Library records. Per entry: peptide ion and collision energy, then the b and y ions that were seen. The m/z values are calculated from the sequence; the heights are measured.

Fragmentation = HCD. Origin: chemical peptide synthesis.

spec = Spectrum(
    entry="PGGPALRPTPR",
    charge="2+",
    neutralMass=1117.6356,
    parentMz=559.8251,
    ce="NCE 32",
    peaks={175.119: (999, "y1"), 470.272: (889, "y4"), 649.378: (529, "b7"), 155.081: (460, "b2"), 212.103: (440, "b3"), 482.788: (330, "y9²⁺"), 511.299: (330, "y10²⁺"), 380.193: (310, "b5"), 272.172: (290, "y2"), 847.478: (260, "b9"), 454.277: (200, "y8²⁺"), 493.277: (130, "b6"), 944.531: (110, "b10"), 370.232: (90, "y6²⁺")}
)

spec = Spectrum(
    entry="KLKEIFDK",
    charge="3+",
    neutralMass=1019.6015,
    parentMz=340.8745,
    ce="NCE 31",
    peaks={262.140: (999, "y2"), 409.208: (839, "y3"), 147.113: (679, "y1"), 242.186: (280, "b2"), 651.335: (260, "y5"), 522.292: (180, "y4"), 779.430: (120, "y6"), 390.219: (100, "y6²⁺"), 205.108: (40, "y3²⁺"), 446.761: (40, "y7²⁺"), 499.324: (40, "b4")}
)

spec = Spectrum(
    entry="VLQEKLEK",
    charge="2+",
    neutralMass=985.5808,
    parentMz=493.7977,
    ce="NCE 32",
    peaks={774.436: (999, "y6"), 444.263: (749, "y7²⁺"), 213.160: (370, "b2"), 646.377: (360, "y5"), 887.520: (320, "y7"), 147.113: (170, "y1"), 387.721: (170, "y6²⁺"), 517.334: (150, "y4"), 389.239: (110, "y3"), 341.218: (70, "b3"), 276.155: (60, "y2"), 840.483: (60, "b7"), 711.440: (50, "b6"), 470.261: (30, "b4"), 598.356: (20, "b5")}
)

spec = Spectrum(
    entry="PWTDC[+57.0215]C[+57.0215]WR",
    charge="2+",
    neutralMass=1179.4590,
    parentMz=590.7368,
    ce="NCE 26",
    peaks={897.334: (999, "y6"), 284.139: (400, "b2"), 1083.413: (320, "y7"), 796.286: (180, "y5"), 681.260: (170, "y4"), 542.210: (80, "y7²⁺"), 385.187: (60, "b3"), 500.214: (60, "b4"), 175.119: (30, "y1"), 521.229: (30, "y3")}
)

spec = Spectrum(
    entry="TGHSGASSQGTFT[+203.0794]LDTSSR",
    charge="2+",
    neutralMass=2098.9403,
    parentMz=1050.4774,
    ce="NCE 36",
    peaks={450.231: (999, "y4"), 296.135: (719, "b3"), 383.167: (410, "b4"), 511.226: (320, "b6"), 565.258: (260, "y5"), 678.342: (220, "y6"), 440.189: (160, "b5"), 175.119: (130, "y1"), 813.349: (90, "b9"), 262.151: (80, "y2"), 598.258: (70, "b7"), 1287.606: (70, "y10"), 1129.537: (60, "y8"), 349.183: (50, "y3")}
)

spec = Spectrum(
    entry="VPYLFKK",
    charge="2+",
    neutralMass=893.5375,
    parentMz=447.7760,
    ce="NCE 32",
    peaks={398.242: (999, "y6²⁺"), 698.424: (609, "y5"), 795.476: (440, "y6"), 535.360: (360, "y4"), 422.276: (220, "y3"), 275.208: (160, "y2"), 147.113: (140, "y1"), 197.128: (100, "b2"), 349.715: (30, "y5²⁺"), 360.192: (30, "b3"), 473.276: (20, "b4")}
)

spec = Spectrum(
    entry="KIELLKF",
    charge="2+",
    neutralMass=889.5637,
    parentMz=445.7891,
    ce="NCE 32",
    peaks={166.086: (999, "y1"), 294.181: (759, "y2"), 242.186: (480, "b2"), 597.397: (400, "b5"), 649.392: (400, "y5"), 484.313: (320, "b4"), 762.476: (200, "y6"), 407.265: (160, "y3"), 371.229: (120, "b3"), 520.349: (80, "y4"), 725.492: (80, "b6")}
)

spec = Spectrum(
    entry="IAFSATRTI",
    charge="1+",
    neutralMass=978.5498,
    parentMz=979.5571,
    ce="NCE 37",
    peaks={866.473: (999, "y8"), 185.128: (350, "b2"), 747.415: (190, "b7"), 332.197: (150, "b3"), 419.229: (110, "b4"), 233.150: (100, "y2"), 848.462: (90, "b8"), 389.251: (70, "y3"), 561.336: (50, "y5"), 648.367: (50, "y6"), 795.436: (50, "y7")}
)

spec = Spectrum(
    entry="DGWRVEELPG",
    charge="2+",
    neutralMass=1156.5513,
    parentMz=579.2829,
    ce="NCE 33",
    peaks={173.092: (999, "y2"), 872.390: (300, "b7"), 985.474: (230, "b8"), 743.347: (30, "b6"), 286.176: (20, "y3"), 436.698: (10, "b7²⁺"), 515.236: (10, "b4")}
)

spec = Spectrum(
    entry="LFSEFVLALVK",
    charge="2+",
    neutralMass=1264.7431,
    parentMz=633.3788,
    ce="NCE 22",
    peaks={1005.598: (999, "y9"), 261.160: (569, "b2"), 789.523: (220, "y7"), 642.455: (140, "y6"), 918.566: (110, "y8"), 430.302: (100, "y4"), 543.386: (100, "y5"), 348.192: (80, "b3"), 1152.666: (70, "y10"), 147.113: (60, "y1"), 477.234: (60, "b4"), 576.837: (60, "y10²⁺"), 246.181: (50, "y2"), 359.265: (50, "y3"), 503.303: (40, "y9²⁺"), 723.371: (40, "b6"), 836.455: (30, "b7"), 907.492: (20, "b8"), 1020.576: (20, "b9"), 1119.645: (20, "b10")}
)

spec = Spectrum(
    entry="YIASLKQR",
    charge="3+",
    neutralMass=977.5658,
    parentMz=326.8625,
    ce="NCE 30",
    peaks={431.272: (999, "y3"), 351.716: (859, "y6²⁺"), 631.389: (849, "y5"), 316.198: (769, "y5²⁺"), 303.178: (549, "y2"), 544.357: (509, "y4"), 702.426: (509, "y6"), 175.119: (390, "y1"), 272.682: (240, "y4²⁺"), 408.259: (170, "y7²⁺"), 216.140: (110, "y3²⁺"), 277.155: (80, "b2"), 348.192: (20, "b3")}
)

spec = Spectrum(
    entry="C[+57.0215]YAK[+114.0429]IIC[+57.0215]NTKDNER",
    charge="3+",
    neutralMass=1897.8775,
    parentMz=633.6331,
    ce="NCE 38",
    peaks={1149.532: (999, "y9"), 1036.448: (959, "y8"), 533.231: (709, "y4"), 175.119: (649, "y1"), 418.204: (649, "y3"), 876.417: (579, "y7"), 518.727: (500, "y8²⁺"), 661.326: (430, "y5"), 762.374: (400, "y6"), 631.812: (380, "y10²⁺"), 575.269: (370, "y9²⁺"), 324.101: (360, "b2"), 1262.616: (340, "y10"), 395.138: (280, "b3"), 304.162: (110, "y2"), 752.880: (110, "y11²⁺")}
)

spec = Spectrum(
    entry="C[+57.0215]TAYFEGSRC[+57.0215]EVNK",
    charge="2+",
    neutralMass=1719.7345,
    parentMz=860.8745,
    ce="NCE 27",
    peaks={261.156: (999, "y2"), 333.123: (999, "b3"), 949.452: (999, "y8"), 1225.563: (999, "y10"), 262.086: (666, "b2"), 496.186: (666, "b4"), 730.335: (666, "y12²⁺"), 1078.495: (666, "y9"), 1460.593: (666, "b12")}
)